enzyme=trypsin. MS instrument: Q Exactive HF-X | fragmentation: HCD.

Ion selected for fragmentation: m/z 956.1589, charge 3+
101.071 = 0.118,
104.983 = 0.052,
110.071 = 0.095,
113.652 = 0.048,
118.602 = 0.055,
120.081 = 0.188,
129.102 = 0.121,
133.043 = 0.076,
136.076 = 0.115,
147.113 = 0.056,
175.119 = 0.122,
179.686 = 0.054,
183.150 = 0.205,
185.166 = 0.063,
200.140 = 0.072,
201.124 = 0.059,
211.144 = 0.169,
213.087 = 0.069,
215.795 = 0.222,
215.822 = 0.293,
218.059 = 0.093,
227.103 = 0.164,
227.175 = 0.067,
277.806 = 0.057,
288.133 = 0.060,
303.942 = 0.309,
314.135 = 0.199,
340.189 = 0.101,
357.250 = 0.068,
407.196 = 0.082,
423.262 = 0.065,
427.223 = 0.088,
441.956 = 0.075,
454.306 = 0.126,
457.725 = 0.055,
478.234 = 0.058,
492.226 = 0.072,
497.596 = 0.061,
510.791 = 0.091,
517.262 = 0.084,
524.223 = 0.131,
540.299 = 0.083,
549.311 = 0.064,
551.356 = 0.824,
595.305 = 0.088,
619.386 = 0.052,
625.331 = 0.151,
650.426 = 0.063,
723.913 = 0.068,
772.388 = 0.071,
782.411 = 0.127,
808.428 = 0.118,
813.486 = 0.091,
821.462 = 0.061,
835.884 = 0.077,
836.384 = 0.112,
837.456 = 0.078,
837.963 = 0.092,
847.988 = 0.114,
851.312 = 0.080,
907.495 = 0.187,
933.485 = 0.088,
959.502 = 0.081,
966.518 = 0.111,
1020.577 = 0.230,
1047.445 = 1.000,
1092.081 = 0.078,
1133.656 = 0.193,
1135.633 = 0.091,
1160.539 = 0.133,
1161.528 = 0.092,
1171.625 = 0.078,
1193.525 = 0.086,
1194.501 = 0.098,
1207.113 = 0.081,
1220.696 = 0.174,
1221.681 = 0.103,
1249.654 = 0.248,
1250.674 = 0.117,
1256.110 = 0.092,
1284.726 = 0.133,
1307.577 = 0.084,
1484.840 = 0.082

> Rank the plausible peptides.
1) SQTHLQIVLISPELFIPVEDDAMDR (0.99)

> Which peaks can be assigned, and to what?
101.071 is Q immonium, 110.071 is H immonium, 120.081 is F immonium, 175.119 is y(1), 314.135 is internal SPE, 492.226 is y(4), 510.791 is b(9)²⁺, 524.223 is y(9)²⁺, 723.913 is b(13)²⁺, 808.428 is b(7), 851.312 is y(7), 907.495 is b(8), 1020.577 is b(9), 1047.445 is y(9), 1133.656 is b(10), 1160.539 is y(10), 1220.696 is b(11), 1307.577 is y(11)

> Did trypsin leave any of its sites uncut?
Missed cleavages: none.

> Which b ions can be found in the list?
b7, b8, b9, b10, b11 and b13.

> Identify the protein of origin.
Dipeptidyl peptidase 8 (Dpp8, Q80YA7), residues 392 to 416.